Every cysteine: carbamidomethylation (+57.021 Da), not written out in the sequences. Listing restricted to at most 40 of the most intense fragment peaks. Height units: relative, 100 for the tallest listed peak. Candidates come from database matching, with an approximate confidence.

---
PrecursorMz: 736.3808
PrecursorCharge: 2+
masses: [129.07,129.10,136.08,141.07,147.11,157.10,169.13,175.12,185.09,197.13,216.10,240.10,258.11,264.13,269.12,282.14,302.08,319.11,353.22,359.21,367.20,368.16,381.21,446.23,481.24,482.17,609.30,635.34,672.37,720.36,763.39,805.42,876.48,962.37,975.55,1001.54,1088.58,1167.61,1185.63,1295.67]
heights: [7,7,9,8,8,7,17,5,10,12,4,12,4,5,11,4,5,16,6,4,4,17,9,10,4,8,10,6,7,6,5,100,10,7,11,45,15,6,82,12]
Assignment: ASQPSPVPVYSPSR
Est. probability: 0.99
PTMs: none; Elemental formula: C65H102N18O21; Calculated mass: 1470.7467 Da; Mass error: +0.2 ppm; Explained intensity: 71%; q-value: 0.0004
Fragment matches: y1 at 175.12, y4 at 446.23, y5 at 609.30, y7 at 805.42, y9 at 1001.54, y10 at 1088.58, y11 at 1185.63, y11-H2O at 1167.61, y12-H2O at 1295.67, b2-H2O at 141.07, b3-H2O at 269.12, internal PS-CO at 157.10, internal PV-CO at 169.13, internal PS at 185.09, internal PV at 197.13, internal SQ at 216.10, internal PSP-H2O at 264.13, internal PSP at 282.14, internal PSPV at 381.21, immonium Y at 136.08

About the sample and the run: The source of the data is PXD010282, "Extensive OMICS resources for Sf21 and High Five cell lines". The study's record names Spodoptera frugiperda and Trichoplusia ni. Sample conditions: strain: Sf21; material: cells; extract: tryptic peptides, high pH reversed-phase prefractionated; method: MaxQuant Andromeda peak list, HCD FTMS. Digestion was done with trypsin. Fragment peaks have been charge-reduced to 1+ wherever their charge could be determined.